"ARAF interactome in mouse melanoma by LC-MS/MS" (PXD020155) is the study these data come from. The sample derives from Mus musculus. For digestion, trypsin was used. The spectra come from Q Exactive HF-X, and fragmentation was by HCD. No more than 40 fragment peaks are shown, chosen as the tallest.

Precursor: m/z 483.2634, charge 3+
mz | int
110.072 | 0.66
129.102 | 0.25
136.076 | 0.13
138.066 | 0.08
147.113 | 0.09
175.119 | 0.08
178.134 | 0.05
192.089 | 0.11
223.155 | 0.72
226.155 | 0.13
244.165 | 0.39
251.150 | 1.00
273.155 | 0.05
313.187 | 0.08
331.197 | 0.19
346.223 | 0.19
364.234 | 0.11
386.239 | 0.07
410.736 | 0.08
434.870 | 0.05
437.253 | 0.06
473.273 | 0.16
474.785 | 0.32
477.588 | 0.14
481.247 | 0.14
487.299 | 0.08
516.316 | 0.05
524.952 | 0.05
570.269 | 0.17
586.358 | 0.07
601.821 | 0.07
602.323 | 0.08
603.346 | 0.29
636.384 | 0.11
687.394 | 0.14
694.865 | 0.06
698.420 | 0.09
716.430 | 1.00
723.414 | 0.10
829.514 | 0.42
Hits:
1) RQIRYEDLQAR, highly likely, 90%
Mods: none
Elemental formula: C61H102N22O19
Theoretical neutral mass: 1446.7692 Da
Share of listed intensity explained: 9%
Bonds covered: 4 of 10
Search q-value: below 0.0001
Source protein: Tripartite motif-containing 12C (Trim12c, D3Z3L3)
Location: 318-328
Protein's organism: Mus musculus
Residues whose order the peaks leave open: R1-E6, L8-Q9
Marked peaks: 175.119 (y1 +R); 487.299 (y4 +LQA); 602.323 (y5 +D); 481.247 (b7^2); 601.821 (b9^2 +LQ); 477.588 (p-NH3^3); 136.076 (immonium Y)